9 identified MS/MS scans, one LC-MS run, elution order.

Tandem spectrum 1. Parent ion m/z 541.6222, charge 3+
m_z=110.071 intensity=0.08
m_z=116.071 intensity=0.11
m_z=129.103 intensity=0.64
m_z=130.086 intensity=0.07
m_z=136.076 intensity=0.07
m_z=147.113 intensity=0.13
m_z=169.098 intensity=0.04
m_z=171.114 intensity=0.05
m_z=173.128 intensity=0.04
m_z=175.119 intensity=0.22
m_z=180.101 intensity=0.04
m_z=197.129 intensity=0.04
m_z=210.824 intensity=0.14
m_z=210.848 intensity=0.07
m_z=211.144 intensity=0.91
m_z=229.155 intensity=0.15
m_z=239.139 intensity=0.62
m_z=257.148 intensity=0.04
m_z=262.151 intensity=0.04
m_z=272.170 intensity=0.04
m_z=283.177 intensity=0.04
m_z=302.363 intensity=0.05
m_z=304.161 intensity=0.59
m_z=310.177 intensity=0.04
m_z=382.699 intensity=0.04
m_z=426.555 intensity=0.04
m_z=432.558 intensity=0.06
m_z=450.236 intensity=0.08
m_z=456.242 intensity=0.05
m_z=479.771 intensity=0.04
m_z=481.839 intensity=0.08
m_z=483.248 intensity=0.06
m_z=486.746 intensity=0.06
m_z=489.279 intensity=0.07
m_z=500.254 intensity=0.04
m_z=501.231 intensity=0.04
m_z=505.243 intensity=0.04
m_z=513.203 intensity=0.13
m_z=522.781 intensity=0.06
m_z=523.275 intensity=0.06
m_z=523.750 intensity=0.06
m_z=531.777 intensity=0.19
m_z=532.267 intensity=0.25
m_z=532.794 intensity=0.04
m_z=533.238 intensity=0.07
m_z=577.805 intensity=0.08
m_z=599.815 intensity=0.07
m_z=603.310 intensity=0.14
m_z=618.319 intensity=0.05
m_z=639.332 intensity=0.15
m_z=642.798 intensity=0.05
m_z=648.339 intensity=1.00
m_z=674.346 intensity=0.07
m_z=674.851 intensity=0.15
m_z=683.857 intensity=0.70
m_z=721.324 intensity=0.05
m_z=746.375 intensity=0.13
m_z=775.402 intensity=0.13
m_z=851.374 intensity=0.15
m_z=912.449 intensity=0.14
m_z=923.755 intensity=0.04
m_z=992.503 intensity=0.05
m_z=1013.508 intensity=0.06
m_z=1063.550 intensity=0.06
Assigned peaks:
  175.12 y1 +R
  304.16 y2 +E
  532.27 y4 +ID
  603.31 y5 +A
  674.35 y6 +A
  775.40 y7 +T
  912.45 y8 +H
  1013.51 y9 +T
  599.82 y11++ +GK
  648.34 y12++ +P
  683.86 y13++ +A
  456.24 y13+++
  257.15 b2 +[+42.0106]-TI
  639.33 y12-H2O++
  674.85 y13-H2O++
  239.14 b2-H2O
  310.18 b3-H2O
  116.07 a1
  229.16 a2
  169.10 int AP
  283.18 int PGK
  110.07 immonium H
Match: [+42.0106]-TIAPGKTHTAAIDER
Confidence in the match: firm, 99%

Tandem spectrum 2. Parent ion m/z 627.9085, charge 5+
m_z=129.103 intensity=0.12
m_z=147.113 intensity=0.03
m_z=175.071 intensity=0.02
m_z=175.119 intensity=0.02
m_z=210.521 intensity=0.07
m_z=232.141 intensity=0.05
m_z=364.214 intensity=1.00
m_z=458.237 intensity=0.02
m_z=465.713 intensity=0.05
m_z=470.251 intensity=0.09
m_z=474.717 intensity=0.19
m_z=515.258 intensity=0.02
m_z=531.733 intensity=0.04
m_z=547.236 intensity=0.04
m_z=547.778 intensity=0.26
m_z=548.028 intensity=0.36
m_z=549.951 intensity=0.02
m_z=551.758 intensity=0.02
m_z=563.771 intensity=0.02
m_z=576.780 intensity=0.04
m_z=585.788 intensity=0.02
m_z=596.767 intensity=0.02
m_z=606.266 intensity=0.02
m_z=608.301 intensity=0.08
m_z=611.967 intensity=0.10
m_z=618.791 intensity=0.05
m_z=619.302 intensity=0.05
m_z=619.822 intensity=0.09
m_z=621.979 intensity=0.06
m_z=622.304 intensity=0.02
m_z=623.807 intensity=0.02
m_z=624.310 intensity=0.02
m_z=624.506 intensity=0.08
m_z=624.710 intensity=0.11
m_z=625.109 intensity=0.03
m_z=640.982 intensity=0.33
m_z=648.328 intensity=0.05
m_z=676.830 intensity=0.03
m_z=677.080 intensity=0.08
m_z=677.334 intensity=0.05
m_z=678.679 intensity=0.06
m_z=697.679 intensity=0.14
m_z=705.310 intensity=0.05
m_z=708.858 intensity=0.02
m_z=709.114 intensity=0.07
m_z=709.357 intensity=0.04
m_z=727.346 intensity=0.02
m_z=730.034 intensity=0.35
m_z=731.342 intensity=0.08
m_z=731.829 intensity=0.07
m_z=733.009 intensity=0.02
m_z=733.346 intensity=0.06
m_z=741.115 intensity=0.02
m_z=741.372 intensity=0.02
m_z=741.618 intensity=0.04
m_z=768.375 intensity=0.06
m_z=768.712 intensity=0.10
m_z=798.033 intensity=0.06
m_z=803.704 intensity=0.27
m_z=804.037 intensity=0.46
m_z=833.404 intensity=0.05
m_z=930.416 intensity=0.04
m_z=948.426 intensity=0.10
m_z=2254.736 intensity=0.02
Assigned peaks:
  175.12 y1 +R
  232.14 y2 +G
  458.24 y4 +PE
  364.21 y6++ +LR
  470.25 y8++ +PD
  549.95 y15+++
  611.97 y17+++ +GE
  640.98 y18+++ +S
  678.68 y19+++ +I
  697.68 y20+++ +G
  730.03 y21+++ +P
  768.38 y22+++ +D
  175.07 b2 +SS
  547.24 b5 +EKD
  705.31 b7 +SA
  833.40 b8 +K
  948.43 b9 +D
  474.72 b9++
  551.76 b11++ +PG
  608.30 b12++ +I
  733.01 b22+++
  803.70 b24+++ +PD
  930.42 b9-H2O
  465.71 b9-H2O++
  624.31 parent-H2O^5
  624.51 parent-NH3^5
  624.71 parent-NH3^5 13C
  733.35 b22+++ 13C
  768.71 y22+++ 13C
  804.04 b24+++ 13C
Match: SSEKDSAKDPGISGEATRHGGEPDLRPEGR
Confidence in the match: firm, 99%

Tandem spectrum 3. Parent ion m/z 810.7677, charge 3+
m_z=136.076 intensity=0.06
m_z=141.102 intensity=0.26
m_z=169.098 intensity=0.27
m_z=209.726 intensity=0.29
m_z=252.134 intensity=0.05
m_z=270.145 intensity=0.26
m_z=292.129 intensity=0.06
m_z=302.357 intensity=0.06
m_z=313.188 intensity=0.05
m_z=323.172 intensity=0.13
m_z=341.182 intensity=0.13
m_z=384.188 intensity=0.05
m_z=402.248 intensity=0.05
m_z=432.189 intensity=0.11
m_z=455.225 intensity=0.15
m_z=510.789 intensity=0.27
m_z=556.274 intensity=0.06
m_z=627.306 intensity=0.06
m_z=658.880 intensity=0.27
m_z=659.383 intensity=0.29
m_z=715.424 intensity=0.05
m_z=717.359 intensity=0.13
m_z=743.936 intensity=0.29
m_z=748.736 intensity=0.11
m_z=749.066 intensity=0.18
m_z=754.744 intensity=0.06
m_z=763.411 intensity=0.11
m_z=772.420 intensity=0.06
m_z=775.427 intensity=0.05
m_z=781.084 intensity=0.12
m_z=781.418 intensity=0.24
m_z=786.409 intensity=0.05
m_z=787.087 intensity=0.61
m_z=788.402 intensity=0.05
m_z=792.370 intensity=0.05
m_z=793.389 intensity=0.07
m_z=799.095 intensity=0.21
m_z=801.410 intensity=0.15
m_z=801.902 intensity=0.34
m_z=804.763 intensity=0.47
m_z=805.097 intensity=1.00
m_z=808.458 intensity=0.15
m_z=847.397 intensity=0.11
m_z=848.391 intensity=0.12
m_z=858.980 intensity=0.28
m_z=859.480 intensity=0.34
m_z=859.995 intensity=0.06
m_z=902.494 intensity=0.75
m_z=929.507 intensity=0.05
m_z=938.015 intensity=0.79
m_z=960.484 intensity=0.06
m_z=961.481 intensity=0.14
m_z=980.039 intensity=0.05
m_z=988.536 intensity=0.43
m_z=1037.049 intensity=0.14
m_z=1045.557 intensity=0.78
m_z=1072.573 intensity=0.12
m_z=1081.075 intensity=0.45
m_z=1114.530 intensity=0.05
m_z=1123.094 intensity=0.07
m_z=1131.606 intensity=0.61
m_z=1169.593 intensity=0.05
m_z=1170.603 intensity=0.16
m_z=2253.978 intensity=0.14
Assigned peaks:
  510.79 y9++
  658.88 y12++ +PAK
  715.42 y13++ +L
  743.94 y14++ +G
  808.46 y15++ +E
  858.98 y16++ +T
  902.49 y17++ +S
  938.02 y18++ +A
  988.54 y19++ +T
  1045.56 y20++ +N
  1081.08 y21++ +A
  1131.61 y22++ +T
  787.09 y23+++ +P
  169.10 b2 +AP
  270.15 b3 +T
  341.18 b4 +A
  455.23 b5 +N
  556.27 b6 +T
  627.31 b7 +A
  1114.53 b12
  313.19 y5-NH3++
  929.51 y18-NH3++
  1037.05 y20-NH3++
  1072.57 y21-NH3++
  1123.09 y22-NH3++
  252.13 b3-H2O
  323.17 b4-H2O
  141.10 a2
  804.76 parent-H2O+++
  805.10 parent-NH3+++
  384.19 int PTAN
  659.38 y12++ 13C
  859.48 y16++ 13C
Match: APTANTASTEGLPAKPGSHTLRPR
Confidence in the match: firm, 99%

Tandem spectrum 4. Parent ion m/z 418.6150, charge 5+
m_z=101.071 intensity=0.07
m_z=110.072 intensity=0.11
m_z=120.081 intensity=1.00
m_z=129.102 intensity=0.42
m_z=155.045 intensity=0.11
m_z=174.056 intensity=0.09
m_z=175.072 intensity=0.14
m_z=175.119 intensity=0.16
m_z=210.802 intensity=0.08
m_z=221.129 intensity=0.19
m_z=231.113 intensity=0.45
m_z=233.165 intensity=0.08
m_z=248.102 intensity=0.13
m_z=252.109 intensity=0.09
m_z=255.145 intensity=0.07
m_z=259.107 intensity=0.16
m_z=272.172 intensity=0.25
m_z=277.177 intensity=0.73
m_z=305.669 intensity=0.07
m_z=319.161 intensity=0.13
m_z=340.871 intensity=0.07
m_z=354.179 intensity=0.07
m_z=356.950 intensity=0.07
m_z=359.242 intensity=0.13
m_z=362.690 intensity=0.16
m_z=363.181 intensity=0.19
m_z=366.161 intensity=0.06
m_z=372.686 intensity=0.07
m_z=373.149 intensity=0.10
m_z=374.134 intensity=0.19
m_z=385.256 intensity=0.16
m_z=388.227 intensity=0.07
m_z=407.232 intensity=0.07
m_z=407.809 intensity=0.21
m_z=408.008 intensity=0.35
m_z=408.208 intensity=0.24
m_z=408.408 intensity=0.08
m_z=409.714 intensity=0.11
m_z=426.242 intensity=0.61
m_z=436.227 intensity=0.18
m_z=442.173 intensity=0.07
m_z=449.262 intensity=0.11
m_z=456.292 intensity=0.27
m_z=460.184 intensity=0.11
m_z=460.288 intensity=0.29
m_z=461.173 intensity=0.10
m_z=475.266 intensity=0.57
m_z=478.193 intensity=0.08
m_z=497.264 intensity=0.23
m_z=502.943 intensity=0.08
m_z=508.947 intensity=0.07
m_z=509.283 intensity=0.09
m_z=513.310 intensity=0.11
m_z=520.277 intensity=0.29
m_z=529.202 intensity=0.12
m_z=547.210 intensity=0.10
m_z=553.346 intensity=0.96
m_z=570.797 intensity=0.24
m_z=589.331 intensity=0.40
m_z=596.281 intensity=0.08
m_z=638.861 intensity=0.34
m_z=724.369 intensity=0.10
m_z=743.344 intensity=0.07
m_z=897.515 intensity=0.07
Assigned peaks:
  175.12 y1 +R
  272.17 y2 +P
  385.26 y3 +L
  456.29 y4 +A
  553.35 y5 +P
  277.18 y5++
  897.52 y8 +SEK
  449.26 y8++
  513.31 y9++ +K
  388.23 y10+++ +H
  407.23 y11+++ +G
  638.86 y12++ +G
  426.24 y12+++
  475.27 y13+++ +F
  508.95 y14+++ +T
  478.19 b4
  255.15 y2-NH3
  259.11 b2-NH3
  373.15 b3-H2O
  374.13 b3-NH3
  460.18 b4-H2O
  547.21 b5-H2O
  101.07 a1
  175.07 int SS
  252.11 int GGH
  110.07 immonium H
  120.08 immonium F
  509.28 y14+++ 13C
Match: QFDSSTFGGHKSEKPALPR
Confidence in the match: firm, 99%

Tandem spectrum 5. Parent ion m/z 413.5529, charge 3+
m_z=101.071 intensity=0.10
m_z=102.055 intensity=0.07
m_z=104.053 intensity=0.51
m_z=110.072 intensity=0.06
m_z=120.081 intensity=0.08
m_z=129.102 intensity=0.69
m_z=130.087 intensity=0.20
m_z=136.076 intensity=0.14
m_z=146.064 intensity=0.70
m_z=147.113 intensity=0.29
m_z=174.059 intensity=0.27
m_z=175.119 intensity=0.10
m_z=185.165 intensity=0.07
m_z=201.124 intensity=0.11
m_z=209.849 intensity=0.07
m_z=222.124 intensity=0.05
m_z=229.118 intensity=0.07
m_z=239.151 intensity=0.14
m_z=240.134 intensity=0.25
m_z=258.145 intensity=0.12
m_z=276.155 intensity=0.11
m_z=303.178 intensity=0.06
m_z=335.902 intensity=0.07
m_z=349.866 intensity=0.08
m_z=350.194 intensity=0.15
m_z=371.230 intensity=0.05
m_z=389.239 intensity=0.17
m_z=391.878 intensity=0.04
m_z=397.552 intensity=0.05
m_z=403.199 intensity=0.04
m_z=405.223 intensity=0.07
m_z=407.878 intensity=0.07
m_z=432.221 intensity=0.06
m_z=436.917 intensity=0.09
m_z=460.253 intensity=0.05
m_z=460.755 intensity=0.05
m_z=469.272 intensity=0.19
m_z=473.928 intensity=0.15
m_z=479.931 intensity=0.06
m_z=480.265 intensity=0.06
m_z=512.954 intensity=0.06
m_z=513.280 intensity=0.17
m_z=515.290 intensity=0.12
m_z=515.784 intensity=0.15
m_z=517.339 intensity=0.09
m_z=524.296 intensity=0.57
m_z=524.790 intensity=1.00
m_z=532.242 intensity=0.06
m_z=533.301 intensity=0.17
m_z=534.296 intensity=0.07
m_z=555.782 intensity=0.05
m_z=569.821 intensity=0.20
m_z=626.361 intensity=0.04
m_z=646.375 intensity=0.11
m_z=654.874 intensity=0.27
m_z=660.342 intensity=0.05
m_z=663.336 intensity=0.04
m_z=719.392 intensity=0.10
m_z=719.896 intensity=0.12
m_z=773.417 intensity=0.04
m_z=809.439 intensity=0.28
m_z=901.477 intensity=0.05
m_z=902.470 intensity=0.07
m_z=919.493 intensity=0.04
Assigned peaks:
  147.11 y1 +K
  276.16 y2 +E
  389.24 y3 +L
  517.34 y4 +K
  646.38 y5 +E
  809.44 y6 +Y
  405.22 y6++
  469.27 y7++ +K
  533.30 y8++ +Q
  174.06 b1 +[+42.0106]-M
  129.10 y1-H2O
  130.09 y1-NH3
  258.15 y2-H2O
  371.23 y3-H2O
  460.76 y7-NH3++
  524.30 y8-H2O++
  524.79 y8-NH3++
  146.06 a1
  407.88 parent-NH3+++
  101.07 immonium Q
  102.06 immonium E
  104.05 immonium M
  136.08 immonium Y
Match: [+42.0106]-MQKYEKLEK
Confidence in the match: firm, 99%

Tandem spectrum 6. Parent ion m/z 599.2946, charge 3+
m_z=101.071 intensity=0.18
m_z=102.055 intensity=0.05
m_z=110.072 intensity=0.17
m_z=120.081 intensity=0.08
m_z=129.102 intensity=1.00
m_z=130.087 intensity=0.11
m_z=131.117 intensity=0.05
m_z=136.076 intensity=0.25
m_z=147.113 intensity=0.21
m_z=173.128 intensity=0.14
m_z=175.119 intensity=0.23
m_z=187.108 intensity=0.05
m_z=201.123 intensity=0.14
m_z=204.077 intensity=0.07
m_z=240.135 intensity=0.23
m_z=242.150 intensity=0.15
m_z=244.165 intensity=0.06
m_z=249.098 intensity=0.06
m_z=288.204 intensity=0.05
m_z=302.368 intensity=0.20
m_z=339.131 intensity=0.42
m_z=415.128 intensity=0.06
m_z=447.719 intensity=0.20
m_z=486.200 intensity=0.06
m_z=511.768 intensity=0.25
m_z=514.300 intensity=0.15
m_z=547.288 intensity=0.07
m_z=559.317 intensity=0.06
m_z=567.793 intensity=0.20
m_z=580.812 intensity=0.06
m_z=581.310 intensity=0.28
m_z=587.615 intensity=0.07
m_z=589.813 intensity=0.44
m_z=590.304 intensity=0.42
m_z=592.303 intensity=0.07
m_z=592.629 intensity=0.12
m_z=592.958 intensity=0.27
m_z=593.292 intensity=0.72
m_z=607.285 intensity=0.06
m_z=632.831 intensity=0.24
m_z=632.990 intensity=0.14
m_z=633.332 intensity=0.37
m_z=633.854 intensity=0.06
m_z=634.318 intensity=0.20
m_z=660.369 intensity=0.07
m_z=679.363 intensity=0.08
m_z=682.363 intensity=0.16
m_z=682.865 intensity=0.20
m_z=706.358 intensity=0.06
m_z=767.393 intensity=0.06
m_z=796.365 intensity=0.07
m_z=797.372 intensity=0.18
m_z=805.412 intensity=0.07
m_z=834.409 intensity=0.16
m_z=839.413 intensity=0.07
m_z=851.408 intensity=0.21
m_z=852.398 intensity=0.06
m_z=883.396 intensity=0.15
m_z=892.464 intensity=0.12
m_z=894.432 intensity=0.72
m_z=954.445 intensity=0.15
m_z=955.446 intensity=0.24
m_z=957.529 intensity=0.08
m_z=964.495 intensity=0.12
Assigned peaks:
  175.12 y1 +R
  547.29 y5
  634.32 y6 +S
  797.37 y7 +Y
  894.43 y8 +P
  447.72 y8++
  511.77 y9++ +K
  632.83 y11++ +LE
  682.36 y12++ +V
  805.41 y14++ +DM
  415.13 b4-NH3
  101.07 a1
  592.96 parent-H2O+++
  593.29 parent-NH3+++
  102.06 immonium E
  136.08 immonium Y
  633.33 y11++ 13C
  682.87 y12++ 13C
Match: QGDMVLEKPYSEATAR selected as M+1
Confidence in the match: good, 90%

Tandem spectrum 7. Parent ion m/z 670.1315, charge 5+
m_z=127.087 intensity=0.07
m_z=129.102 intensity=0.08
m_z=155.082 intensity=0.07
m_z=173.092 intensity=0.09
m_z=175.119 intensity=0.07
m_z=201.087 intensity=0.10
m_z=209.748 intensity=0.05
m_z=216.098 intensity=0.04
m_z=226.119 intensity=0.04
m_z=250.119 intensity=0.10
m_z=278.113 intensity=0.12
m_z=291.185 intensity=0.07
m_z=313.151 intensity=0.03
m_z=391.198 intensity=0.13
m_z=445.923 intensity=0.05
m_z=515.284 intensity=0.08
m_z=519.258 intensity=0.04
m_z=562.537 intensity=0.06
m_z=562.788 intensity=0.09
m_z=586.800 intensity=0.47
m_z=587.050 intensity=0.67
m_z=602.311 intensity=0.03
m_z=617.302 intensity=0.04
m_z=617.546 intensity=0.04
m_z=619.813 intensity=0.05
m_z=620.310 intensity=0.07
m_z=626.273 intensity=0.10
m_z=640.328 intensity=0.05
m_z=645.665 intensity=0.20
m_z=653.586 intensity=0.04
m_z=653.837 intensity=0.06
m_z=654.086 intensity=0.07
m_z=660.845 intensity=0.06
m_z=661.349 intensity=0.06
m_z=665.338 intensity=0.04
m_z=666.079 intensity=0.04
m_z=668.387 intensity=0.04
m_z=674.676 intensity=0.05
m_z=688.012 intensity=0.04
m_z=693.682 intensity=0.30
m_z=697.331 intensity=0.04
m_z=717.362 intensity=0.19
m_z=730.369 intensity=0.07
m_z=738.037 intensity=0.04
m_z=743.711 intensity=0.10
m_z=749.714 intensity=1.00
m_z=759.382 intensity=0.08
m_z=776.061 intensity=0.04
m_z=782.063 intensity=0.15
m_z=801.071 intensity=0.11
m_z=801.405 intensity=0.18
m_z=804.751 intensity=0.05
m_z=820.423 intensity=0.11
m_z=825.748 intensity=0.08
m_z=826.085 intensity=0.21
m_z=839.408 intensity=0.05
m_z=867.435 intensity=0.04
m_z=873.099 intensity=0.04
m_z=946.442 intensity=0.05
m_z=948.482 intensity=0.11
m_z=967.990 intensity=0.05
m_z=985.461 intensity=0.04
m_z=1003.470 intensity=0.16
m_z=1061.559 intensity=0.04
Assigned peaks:
  175.12 y1 +R
  291.19 y4++ +RLH
  668.39 y10++
  445.92 y10+++
  967.99 y16++
  645.67 y16+++
  674.68 y17+++ +S
  693.68 y18+++ +G
  717.36 y19+++ +A
  749.71 y20+++ +P
  782.06 y21+++ +P
  801.07 y22+++ +G
  839.41 y23+++ +D
  873.10 y24+++ +T
  515.28 b5
  602.31 b6 +S
  730.37 b7 +Q
  946.44 b9 +TD
  1003.47 b10 +G
  226.12 b2-H2O
  985.46 b10-H2O
  127.09 int GP-CO
  155.08 int GP
  216.10 int SQ
  313.15 int PAGS
  801.41 y22+++ 13C
Match: DKASLSQTDGPPAGSPGQDSDLRQELDRLHR
Confidence in the match: good, 90%
Probable second peptide in the scan: NYIQSLTQM[+15.9949]PK, 2+, precursor 669.84. Ions: b2 278.11, b3 391.20, b4 519.26, y5 620.31, b7 820.42, b8 948.48, y9 1061.56

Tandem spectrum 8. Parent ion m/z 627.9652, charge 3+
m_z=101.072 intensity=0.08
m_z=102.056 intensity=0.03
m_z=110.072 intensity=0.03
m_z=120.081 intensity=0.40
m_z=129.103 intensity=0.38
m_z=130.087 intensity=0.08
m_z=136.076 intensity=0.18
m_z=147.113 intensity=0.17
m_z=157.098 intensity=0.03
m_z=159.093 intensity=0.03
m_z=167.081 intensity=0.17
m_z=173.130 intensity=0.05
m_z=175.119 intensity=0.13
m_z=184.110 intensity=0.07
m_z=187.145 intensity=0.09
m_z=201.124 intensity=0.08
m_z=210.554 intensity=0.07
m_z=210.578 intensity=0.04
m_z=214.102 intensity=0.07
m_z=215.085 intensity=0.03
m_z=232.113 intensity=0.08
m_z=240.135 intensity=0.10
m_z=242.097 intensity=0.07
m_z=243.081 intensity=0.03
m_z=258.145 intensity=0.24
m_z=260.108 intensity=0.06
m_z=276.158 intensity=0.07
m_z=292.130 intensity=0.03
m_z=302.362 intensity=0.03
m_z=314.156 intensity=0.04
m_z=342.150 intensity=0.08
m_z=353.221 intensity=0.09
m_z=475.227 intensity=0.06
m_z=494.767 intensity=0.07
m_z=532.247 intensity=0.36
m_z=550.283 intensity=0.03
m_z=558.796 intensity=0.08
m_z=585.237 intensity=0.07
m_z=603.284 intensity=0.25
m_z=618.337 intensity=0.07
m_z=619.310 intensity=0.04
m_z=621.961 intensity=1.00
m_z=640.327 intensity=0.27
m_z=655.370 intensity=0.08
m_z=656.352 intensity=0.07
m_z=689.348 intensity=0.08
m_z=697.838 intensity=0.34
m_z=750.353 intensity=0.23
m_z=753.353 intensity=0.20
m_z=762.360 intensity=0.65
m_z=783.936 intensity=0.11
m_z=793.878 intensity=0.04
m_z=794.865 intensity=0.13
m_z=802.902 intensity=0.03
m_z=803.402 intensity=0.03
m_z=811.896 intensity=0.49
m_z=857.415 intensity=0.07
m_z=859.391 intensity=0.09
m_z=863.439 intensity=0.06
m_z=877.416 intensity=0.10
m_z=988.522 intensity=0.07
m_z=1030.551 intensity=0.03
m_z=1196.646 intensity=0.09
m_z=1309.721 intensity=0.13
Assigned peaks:
  147.11 y1 +K
  276.16 y2 +E
  689.35 y5 +RQE
  988.52 y7 +WL
  494.77 y7++
  558.80 y8++ +Q
  640.33 y9++ +Y
  697.84 y10++ +D
  762.36 y11++ +E
  811.90 y12++ +V
  877.42 y13++ +M
  260.11 b2 +QM
  129.10 y1-H2O
  130.09 y1-NH3
  258.15 y2-H2O
  550.28 y8-NH3++
  753.35 y11-H2O++
  802.90 y12-H2O++
  242.10 b2-H2O
  243.08 b2-NH3
  342.15 b3-NH3
  585.24 b5-H2O
  794.87 b12-H2O++
  859.39 b13-H2O++
  101.07 a1
  232.11 a2
  621.96 parent-H2O+++
  292.13 int YQ
  102.06 immonium E
  136.08 immonium Y
  159.09 immonium W
  803.40 y12-H2O++ 13C
Match: QMVEDYQWLRQEEK
Confidence in the match: firm, 99%

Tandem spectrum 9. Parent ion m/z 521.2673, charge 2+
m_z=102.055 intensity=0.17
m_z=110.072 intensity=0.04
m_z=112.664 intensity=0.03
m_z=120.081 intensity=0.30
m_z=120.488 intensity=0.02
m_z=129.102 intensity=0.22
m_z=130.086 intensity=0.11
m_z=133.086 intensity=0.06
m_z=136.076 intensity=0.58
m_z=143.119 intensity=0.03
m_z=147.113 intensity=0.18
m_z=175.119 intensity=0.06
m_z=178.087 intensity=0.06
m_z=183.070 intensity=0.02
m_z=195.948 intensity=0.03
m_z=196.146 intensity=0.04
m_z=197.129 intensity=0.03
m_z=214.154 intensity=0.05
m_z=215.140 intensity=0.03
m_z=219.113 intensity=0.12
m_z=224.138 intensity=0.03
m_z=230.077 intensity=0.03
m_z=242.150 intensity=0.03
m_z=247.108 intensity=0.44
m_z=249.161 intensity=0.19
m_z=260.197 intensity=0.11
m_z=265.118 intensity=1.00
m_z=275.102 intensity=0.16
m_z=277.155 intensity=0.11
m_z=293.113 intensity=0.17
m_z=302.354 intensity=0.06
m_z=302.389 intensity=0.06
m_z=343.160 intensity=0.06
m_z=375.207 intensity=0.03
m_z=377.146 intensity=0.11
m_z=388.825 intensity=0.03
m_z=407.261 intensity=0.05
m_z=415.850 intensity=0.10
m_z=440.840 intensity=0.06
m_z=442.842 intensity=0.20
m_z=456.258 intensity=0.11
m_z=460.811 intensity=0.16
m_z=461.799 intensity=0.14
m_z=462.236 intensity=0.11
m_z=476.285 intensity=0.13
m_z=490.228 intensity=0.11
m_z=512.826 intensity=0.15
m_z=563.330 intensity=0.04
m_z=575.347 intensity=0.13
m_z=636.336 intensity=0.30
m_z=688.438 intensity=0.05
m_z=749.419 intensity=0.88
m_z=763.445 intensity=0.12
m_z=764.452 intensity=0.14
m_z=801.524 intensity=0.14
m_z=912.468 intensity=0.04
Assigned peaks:
  147.11 y1 +K
  260.20 y2 +I
  407.26 y3 +F
  636.34 y5 +DN
  749.42 y6 +L
  375.21 y6++
  912.47 y7 +Y
  293.11 b2 +[+42.0106]-SY
  129.10 y1-H2O
  130.09 y1-NH3
  275.10 b2-H2O
  102.06 a1
  265.12 a2
  230.08 int DN
  249.16 int YL-CO
  277.16 int YL
  343.16 int LDN
  377.15 int DNF
  490.23 int LDNF
  120.08 immonium F
  136.08 immonium Y
Match: [+42.0106]-SYLDNFIK
Confidence in the match: firm, 99%

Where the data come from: The sample material stems from Homo sapiens. The sample: material: cultured breast cancer cells. Digestion: trypsin. Fragmented using HCD.